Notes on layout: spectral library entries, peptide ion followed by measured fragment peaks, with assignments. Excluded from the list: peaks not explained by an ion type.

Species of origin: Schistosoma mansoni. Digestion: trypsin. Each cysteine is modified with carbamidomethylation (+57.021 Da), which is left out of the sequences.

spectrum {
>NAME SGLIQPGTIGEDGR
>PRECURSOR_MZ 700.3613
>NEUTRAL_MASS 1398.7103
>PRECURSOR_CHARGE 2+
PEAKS
101.071[2] (Imm-Q)
175.119[2] (y1)
230.151[1] (a3)
232.141[13] (y2)
242.150[5] (int(IQ))
258.145[29] (b3)
343.234[4] (a4)
347.168[1] (y3)
371.229[5] (b4)
533.232[9] (y5)
646.318[3] (y6)
747.366[3] (y7)
804.384[5] (y8)
883.429[3] (y9-H2O)
884.417[2] (y9-NH3)
901.438[100] (y9)
1011.484[1] (y10-H2O)
1012.467[16] (y10-NH3)
1029.495[11] (y10)
1142.579[3] (y11)
}
Confidence in the match: 99%

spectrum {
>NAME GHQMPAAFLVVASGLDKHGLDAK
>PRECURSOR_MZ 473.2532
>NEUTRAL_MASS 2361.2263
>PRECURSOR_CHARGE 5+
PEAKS
195.088[68] (b2)
201.124[17] (y2-NH3)
218.150[100] (y2)
305.135[15] (b3-H2O)
323.146[99] (b3)
423.199[18] (int(HGLD))
454.188[82] (b4)
503.284[44] (y5)
606.320[20] (y12++)
640.343[73] (y6)
655.853[17] (y13++)
693.313[56] (b7)
768.436[23] (y7)
840.383[42] (b8)
883.466[19] (y8)
}
Confidence in the match: 99%

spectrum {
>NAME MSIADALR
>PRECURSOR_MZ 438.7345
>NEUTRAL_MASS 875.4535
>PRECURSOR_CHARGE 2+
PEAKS
86.097[100] (Imm-L/I)
88.040[2] (Imm-D)
104.053[68] (Imm-M)
157.133[3] (int(IA-CO))
173.129[16] (int(SI-CO))
175.119[22] (y1)
185.129[4] (int(IA))
187.072[2] (int(AD))
191.085[21] (a2)
201.069[5] (b2-H2O)
201.124[5] (int(SI))
219.080[16] (b2)
258.109[4] (int(ADA))
271.177[4] (y2-NH3)
288.203[2] (y2)
314.153[8] (b3-H2O)
359.240[36] (y3)
457.241[2] (y4-NH3)
474.267[29] (y4)
545.305[78] (y5)
658.389[45] (y6)
727.411[2] (y7-H2O)
745.420[49] (y7)
}
Confidence in the match: 99%